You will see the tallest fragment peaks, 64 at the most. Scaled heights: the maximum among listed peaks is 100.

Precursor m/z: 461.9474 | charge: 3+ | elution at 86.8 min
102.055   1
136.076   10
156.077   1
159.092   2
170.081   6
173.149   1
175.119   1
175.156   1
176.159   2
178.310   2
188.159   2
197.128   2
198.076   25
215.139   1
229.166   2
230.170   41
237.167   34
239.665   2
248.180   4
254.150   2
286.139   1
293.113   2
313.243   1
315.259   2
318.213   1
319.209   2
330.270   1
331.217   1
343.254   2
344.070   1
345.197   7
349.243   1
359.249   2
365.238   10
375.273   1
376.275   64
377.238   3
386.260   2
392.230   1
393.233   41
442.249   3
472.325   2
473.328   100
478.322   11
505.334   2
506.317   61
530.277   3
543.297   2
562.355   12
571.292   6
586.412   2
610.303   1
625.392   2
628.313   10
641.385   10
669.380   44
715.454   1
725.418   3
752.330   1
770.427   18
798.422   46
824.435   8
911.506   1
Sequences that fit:
1) (+229.16)-YIYELPK(+229.16) (0.99)
Modifications: a TMT 6/10/11-plex tag on the N-terminus and a TMT 6/10/11-plex tag on K7
Monoisotopic mass: 1382.8215 Da
Mass error: -0.8 ppm
Explained intensity: 78%
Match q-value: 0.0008
Source protein: UDP-glucuronosyltransferase (Ugt2b34, Q8K154)
Position in protein: 99-105
Taxon: Mus musculus
Observed mass: 1382.820 Da
Order taken from the database: none
Labelled peaks: imm(E) 102.055, imm(Y) 136.076, intact tag 230.170, y2++ 237.167, int YE 293.113, y1-NH3+ 359.249, a1+ 365.238, y1+ 376.275, b1+ 393.233, y2+ 473.328, a2+ 478.322, b2+ 506.317, y3+ 586.412, a3+ 641.385, b3+ 669.380, y4+ 715.454, a4+ 770.427, b4+ 798.422, b5+ 911.506

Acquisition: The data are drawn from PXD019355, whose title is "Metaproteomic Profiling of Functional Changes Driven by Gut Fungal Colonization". The sample is from Mus musculus. Conditions of this sample: material: jejunal tissue. Digested with trypsin. The spectra come from Orbitrap Fusion Lumos, and fragmentation was by HCD.